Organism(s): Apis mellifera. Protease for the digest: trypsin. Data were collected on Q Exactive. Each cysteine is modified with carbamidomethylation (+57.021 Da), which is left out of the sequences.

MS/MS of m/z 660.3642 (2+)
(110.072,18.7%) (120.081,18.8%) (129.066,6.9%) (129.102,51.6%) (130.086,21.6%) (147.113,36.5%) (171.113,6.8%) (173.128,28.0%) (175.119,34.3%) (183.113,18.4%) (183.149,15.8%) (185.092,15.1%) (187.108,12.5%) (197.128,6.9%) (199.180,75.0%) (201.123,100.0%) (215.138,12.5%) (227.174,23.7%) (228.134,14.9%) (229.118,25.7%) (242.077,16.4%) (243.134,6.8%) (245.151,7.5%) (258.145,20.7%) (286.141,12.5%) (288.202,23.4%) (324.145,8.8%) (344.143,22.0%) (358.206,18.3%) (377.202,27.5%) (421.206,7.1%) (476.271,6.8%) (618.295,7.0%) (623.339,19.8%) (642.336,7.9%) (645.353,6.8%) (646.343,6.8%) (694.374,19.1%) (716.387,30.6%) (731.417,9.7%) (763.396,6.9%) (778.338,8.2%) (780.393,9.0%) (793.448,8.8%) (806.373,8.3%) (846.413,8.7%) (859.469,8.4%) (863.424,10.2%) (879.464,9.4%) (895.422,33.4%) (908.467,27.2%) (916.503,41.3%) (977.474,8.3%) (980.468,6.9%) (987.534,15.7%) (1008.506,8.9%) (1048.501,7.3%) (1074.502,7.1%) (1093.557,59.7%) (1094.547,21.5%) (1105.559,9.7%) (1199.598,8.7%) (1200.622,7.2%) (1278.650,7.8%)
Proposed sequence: LIGQDVAFVTEK
Chance of being right: 0.99
Molecular formula: C60H98N14O19
Monoisotopic mass: 1318.7133 Da
Precursor mass error: +0.4 ppm
Explained intensity: 36%
Bonds covered: 8 of 11
Organism: Apis mellifera
Observed mass: 1318.714 Da
Order taken from the database: G3-Q4, T10-E11
Ion assignments: y1 147.113, y3 377.202, y4 476.271, y5 623.339, y6 694.374, y7 793.448, y8 908.467, y10 1093.557, b2 227.174, y1-H2O 129.102, y1-NH3 130.086, y2-H2O 258.145, a2 199.180, int DVA 286.141, F immonium 120.081